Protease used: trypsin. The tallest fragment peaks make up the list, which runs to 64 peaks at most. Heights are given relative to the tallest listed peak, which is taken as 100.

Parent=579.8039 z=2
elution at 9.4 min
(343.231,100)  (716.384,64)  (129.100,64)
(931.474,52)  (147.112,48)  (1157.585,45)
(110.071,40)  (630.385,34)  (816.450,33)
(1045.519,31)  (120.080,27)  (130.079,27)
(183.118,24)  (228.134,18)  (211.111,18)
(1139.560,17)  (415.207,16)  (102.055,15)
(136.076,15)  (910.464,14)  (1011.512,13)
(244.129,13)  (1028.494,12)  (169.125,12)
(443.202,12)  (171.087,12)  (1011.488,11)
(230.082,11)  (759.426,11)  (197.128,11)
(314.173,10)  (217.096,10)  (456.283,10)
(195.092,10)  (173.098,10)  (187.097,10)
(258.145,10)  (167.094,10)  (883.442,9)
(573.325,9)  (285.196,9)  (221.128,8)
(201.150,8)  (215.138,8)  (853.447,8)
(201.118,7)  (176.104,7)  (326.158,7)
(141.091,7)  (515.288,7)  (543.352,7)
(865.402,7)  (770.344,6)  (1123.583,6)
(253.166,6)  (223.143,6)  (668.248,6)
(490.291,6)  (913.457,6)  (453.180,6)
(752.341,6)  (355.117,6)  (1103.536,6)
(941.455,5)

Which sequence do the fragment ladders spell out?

The 2+ precursor ion, m/z 579.8039, has neutral mass 1157.593 Da.

Stepping through the y ions from the C-terminus, beginning from water plus a proton (19.018):
y1 147.112: +128.094 = K
y3 343.231: +196.119 = maybe P + V; order not shown
y5 543.352: +200.121 = maybe L/I + S, or T + V; order not shown
y6 630.385: +87.033 = S
y7 759.426: +129.041 = E
y8 816.450: +57.024 = G
y9 931.474: +115.024 = D
y10 1045.519: +114.045 = N
Remaining mass between the last y ion and MH+: 113.08 = L/I

That gives LNDGES[gap 200.121][gap 196.119]K; these steps do not settle the rest. Mass does not tell L from I, so L stands for either.

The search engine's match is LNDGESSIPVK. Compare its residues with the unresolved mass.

200.121: SI, 200.116 by calculation
196.119: PV, 196.121 by calculation
Its calculated mass is 1157.593 Da, and the precursor gives 1157.593.

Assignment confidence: 99%
Fragment assignments: imm E = 102.06; y1 = 147.11; b2-NH3 = 211.11; b2 = 228.13; y3 = 343.23; y5 = 543.35; y6 = 630.39; y7 = 759.43; y8 = 816.45; y9-H2O = 913.46; y9 = 931.47; y10-NH3 = 1028.49; y10 = 1045.52